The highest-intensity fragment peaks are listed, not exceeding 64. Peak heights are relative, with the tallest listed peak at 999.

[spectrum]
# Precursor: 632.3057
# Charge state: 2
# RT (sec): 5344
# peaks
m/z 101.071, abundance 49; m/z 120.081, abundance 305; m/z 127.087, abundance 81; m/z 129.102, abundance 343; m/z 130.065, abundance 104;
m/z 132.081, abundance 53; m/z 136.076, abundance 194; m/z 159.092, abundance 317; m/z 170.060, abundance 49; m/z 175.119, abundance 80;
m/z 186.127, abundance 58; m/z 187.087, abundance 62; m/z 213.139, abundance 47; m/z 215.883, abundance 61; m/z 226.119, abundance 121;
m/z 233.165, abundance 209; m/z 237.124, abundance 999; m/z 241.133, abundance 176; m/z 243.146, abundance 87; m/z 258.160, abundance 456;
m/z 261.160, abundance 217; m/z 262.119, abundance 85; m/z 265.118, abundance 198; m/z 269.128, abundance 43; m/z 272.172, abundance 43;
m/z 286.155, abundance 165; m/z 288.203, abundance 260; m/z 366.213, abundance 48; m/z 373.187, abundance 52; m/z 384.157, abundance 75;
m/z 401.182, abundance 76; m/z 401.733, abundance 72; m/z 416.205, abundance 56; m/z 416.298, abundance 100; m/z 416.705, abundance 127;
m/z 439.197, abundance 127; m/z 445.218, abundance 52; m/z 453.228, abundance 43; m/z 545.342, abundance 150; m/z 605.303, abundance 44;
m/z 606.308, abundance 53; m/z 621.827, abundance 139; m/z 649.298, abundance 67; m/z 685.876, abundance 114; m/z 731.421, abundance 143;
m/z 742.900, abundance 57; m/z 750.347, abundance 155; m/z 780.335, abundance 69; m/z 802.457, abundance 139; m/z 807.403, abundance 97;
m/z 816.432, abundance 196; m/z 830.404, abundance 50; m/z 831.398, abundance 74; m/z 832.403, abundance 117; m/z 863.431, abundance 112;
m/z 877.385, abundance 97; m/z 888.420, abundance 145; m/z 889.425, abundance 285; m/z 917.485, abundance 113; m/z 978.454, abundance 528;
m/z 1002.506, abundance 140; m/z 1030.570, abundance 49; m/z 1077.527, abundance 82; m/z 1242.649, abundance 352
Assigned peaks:
159.092	immonium W
175.119	y1
258.160	a2
286.155	b2
288.203	y2
373.187	a3
401.182	b3
649.298	y5
750.347	y6
863.431	y7
978.454	y8
1077.527	y9
Best candidate: WVDLTMDDIR (0.99)
Modifications: none
Molecular formula: C55H86N14O18S
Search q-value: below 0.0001
Protein match: Phosphatidylinositol transfer protein alpha isoform (Pitpna, P53810)
Protein positions: 236-245
Order taken from the database: M6-D8

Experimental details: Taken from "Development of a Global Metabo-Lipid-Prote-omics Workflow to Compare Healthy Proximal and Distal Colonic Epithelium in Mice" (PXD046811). Sample: Mus musculus. Sample conditions: genotype: wild type; health: healthy. Cleaved with trypsin. Recorded with HCD fragmentation (instrument: Q Exactive HF-X).